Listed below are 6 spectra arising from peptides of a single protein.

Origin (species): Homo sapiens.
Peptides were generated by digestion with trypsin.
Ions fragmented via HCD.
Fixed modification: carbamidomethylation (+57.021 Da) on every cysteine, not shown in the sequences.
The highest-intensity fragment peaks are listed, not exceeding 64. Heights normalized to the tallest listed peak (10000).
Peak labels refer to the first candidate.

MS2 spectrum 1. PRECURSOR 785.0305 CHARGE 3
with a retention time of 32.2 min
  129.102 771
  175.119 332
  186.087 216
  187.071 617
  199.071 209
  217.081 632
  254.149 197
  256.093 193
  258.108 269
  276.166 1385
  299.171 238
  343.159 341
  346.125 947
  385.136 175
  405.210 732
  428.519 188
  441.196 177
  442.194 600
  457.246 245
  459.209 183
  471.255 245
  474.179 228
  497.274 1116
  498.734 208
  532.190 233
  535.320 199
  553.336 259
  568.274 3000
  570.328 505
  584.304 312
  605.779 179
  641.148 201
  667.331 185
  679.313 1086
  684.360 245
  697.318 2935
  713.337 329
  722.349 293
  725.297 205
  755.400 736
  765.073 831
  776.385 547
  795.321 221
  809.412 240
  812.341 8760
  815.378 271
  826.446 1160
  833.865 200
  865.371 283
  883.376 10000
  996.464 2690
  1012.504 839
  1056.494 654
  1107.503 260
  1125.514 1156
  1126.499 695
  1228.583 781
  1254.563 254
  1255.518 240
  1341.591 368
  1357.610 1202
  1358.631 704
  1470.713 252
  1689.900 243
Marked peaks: 175.119 -> y1 +R | 276.166 -> y2 +T | 405.210 -> y3 +E | 568.274 -> y4 +Y | 697.318 -> y5 +E | 812.341 -> y6 +N(+0.98) | 883.376 -> y7 +A | 442.194 -> y7^2+ | 996.464 -> y8 +L | 498.734 -> y8^2+ | 1125.514 -> y9 +E | 1254.563 -> y10 +E | 1341.591 -> y11 +S | 457.246 -> b4 | 570.328 -> b5 +I | 684.360 -> b6 +N | 755.400 -> b7 +A | 826.446 -> b8 +A | 1012.504 -> b10 +GE | 1228.583 -> b12 +SE | 1357.610 -> b13 +E | 679.313 -> b13^2+ | 1470.713 -> b14 +L | 795.321 -> y6-NH3 | 865.371 -> y7-H2O | 1107.503 -> y9-H2O | 667.331 -> b6-NH3 | 809.412 -> b8-NH3 | 605.779 -> b12-H2O^2+ | 186.087 -> int. NA | 187.071 -> int. GE | 199.071 -> int. ES-H2O | 217.081 -> int. ES | 258.108 -> int. AGE | 299.171 -> int. INA | 343.159 -> int. NDI | 346.125 -> int. ESE | 459.209 -> int. SEEL | 471.255 -> int. KNDI
Proposed peptide: VKNDINAAGESEELAN(+0.98)EYETR, 98%

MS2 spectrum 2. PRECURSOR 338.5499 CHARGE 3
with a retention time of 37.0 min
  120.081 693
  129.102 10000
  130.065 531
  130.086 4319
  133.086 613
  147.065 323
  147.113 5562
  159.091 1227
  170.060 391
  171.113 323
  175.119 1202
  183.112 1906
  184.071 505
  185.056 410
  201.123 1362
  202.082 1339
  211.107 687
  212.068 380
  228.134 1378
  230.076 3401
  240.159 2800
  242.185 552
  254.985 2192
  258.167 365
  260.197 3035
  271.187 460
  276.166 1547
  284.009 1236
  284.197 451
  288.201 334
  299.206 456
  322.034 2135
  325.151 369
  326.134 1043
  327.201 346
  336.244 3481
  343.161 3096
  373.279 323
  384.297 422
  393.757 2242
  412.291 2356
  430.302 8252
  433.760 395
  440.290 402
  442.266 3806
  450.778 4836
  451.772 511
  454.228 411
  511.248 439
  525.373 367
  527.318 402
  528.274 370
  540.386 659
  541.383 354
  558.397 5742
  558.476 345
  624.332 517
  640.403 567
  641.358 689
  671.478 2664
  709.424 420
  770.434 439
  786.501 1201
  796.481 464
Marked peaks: 147.113 -> y1 +K | 260.197 -> y2 +L | 373.279 -> y3 +L | 430.302 -> y4 +G | 558.397 -> y5 +K | 671.478 -> y6 +L | 336.244 -> y6^2+ | 786.501 -> y7 +D | 393.757 -> y7^2+ | 450.778 -> y8^2+ +N | 228.134 -> b2 +LN | 343.161 -> b3 +D | 641.358 -> b6 +LKG | 129.102 -> y1-H2O | 130.086 -> y1-NH3 | 242.185 -> y2-H2O | 412.291 -> y4-H2O | 271.187 -> y5-NH3^2+ | 442.266 -> y8-NH3^2+ | 211.107 -> b2-NH3 | 325.151 -> b3-H2O | 326.134 -> b3-NH3 | 624.332 -> b6-NH3 | 171.113 -> int. GL | 202.082 -> int. ND-CO | 230.076 -> int. ND | 284.197 -> int. GLL | 299.206 -> int. LKG
Proposed peptide: LNDLKGLLK, 99%

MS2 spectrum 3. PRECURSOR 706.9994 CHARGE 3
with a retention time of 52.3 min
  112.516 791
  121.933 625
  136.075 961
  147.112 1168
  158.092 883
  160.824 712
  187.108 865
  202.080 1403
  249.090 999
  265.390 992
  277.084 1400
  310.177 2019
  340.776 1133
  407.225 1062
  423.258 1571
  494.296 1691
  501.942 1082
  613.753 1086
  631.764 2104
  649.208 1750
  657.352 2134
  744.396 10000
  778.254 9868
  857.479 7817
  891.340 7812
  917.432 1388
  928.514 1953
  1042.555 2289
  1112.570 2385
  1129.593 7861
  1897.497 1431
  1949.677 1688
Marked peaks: 147.112 -> y1 +K | 310.177 -> y2 +Y | 423.258 -> y3 +L | 494.296 -> y4 +A | 657.352 -> y5 +Y | 744.396 -> y6 +S | 857.479 -> y7 +I | 928.514 -> y8 +A | 1042.555 -> y9 +N | 1129.593 -> y10 +S | 277.084 -> b2 +M(+15.99)E | 649.208 -> b6 | 778.254 -> b7 +E | 891.340 -> b8 +I | 1112.570 -> y10-NH3 | 249.090 -> a2 | 187.108 -> int. VS | 202.080 -> int. SN | 136.075 -> imm(Y)
Proposed peptide: M(+15.99)EEAGDEIVSNAISYALYK, 99%

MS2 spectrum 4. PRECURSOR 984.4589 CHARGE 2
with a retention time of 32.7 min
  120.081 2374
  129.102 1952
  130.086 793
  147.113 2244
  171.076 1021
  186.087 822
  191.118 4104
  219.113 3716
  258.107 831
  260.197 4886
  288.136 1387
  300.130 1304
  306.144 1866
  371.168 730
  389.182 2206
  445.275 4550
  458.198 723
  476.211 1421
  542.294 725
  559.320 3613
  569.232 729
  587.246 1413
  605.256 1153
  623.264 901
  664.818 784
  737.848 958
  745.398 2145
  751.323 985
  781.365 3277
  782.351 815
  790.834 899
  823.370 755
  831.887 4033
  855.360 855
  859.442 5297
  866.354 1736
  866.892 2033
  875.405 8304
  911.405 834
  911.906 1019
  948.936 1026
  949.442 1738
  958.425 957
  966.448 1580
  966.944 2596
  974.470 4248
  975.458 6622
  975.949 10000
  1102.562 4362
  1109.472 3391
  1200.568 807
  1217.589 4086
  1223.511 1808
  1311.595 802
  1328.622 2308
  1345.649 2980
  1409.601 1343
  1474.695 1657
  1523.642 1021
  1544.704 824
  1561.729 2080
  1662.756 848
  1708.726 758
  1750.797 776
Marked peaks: 147.113 -> y1 +K | 260.197 -> y2 +L | 445.275 -> y4 +GQ | 559.320 -> y5 +N | 745.398 -> y6 +W | 859.442 -> y7 +N | 974.470 -> y8 +D | 1102.562 -> y9 +K | 1217.589 -> y10 +D | 1345.649 -> y11 +Q | 1474.695 -> y12 +E | 737.848 -> y12^2+ | 1561.729 -> y13 +S | 781.365 -> y13^2+ | 1662.756 -> y14 +T | 831.887 -> y14^2+ | 875.405 -> y15^2+ +S | 948.936 -> y16^2+ +F | 219.113 -> b2 +AF | 306.144 -> b3 +S | 623.264 -> b6 +TSE | 751.323 -> b7 +Q | 866.354 -> b8 +D | 1109.472 -> b10 +KD | 1223.511 -> b11 +N | 1409.601 -> b12 +W | 1523.642 -> b13 +N | 790.834 -> b14^2+ +G | 1708.726 -> b15 +Q | 911.405 -> b16^2+ +L | 129.102 -> y1-H2O | 130.086 -> y1-NH3 | 542.294 -> y5-NH3 | 1200.568 -> y10-NH3 | 1328.622 -> y11-NH3 | 664.818 -> y11-NH3^2+ | 1544.704 -> y13-NH3 | 823.370 -> y14-NH3^2+ | 866.892 -> y15-NH3^2+ | 288.136 -> b3-H2O | 389.182 -> b4-H2O | 476.211 -> b5-H2O | 605.256 -> b6-H2O | 191.118 -> a2 | 975.458 -> prec-H2O^2+ | 975.949 -> prec-NH3^2+ | 186.087 -> int. GQ | 258.107 -> int. EQ | 300.130 -> int. NGQ | 120.081 -> imm(F) | 911.906 -> b16^2+ isotope | 949.442 -> y16^2+ isotope
Proposed peptide: AFSTSEQDKDNWNGQLK, 99%

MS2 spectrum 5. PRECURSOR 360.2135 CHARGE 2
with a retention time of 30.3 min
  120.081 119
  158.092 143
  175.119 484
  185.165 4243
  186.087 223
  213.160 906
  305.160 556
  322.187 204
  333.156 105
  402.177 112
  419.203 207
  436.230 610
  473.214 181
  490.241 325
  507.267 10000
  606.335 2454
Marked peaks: 175.119 -> y1 +R | 322.187 -> y2 +F | 436.230 -> y3 +N | 507.267 -> y4 +A | 606.335 -> y5 +V | 213.160 -> b2 +LV | 158.092 -> y1-NH3 | 305.160 -> y2-NH3 | 419.203 -> y3-NH3 | 490.241 -> y4-NH3 | 185.165 -> a2 | 186.087 -> int. AN | 333.156 -> int. ANF | 120.081 -> imm(F)
Proposed peptide: LVANFR, 99%

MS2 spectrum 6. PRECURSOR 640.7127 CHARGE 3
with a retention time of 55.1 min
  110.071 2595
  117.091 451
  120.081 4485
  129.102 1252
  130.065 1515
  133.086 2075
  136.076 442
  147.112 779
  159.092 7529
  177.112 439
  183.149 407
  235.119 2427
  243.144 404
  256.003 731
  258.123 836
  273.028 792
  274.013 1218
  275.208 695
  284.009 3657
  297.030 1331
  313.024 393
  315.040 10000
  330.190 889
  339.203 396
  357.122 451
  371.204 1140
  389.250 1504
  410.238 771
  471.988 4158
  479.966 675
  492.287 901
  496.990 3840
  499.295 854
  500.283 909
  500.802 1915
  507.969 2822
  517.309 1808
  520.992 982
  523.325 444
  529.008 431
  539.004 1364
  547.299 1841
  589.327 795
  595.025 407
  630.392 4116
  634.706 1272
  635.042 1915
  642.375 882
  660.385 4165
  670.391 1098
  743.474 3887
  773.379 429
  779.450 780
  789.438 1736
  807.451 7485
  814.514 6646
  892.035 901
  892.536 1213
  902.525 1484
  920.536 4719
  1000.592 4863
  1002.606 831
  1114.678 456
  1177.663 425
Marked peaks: 147.112 -> y1 +K | 275.208 -> y2 +K | 389.250 -> y3 +N | 517.309 -> y4 +Q | 630.392 -> y5 +L | 743.474 -> y6 +I | 814.514 -> y7 +A | 1000.592 -> y8 +W | 500.802 -> y8^2+ | 892.035 -> y15^2+ | 595.025 -> y15^3+ | 235.119 -> b2 +HP | 547.299 -> b5 +LQA | 660.385 -> b6 +L | 807.451 -> b7 +F | 920.536 -> b8 +I | 589.327 -> b10^2+ +WA | 129.102 -> y1-H2O | 499.295 -> y4-H2O | 500.283 -> y4-NH3 | 492.287 -> y8-NH3^2+ | 330.190 -> b3-H2O | 642.375 -> b6-H2O | 789.438 -> b7-H2O | 902.525 -> b8-H2O | 779.450 -> a7 | 892.536 -> a8 | 634.706 -> prec-H2O^3+ | 635.042 -> prec-NH3^3+ | 243.144 -> int. NK | 258.123 -> int. WA | 339.203 -> int. PLQ | 371.204 -> int. QNK | 410.238 -> int. PLQA | 523.325 -> int. PLQAL | 670.391 -> int. PLQALF | 110.071 -> imm(H) | 120.081 -> imm(F) | 159.092 -> imm(W)
Proposed peptide: HPLQALFIWAILQNKK, 99%

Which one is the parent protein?
Transient receptor potential cation channel subfamily M member 8 (TRPM8, Q7Z2W7).

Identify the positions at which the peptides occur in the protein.
MEEAGDEIVSNAISYALYK (396-414), AFSTSEQDKDNWNGQLK (415-431), LVANFR (527-532), HPLQALFIWAILQNKK (559-574), VKNDINAAGESEELANEYETR (604-624), LNDLKGLLK (1089-1097).

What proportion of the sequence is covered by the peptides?
8% coverage, from 88 of 1104 residues.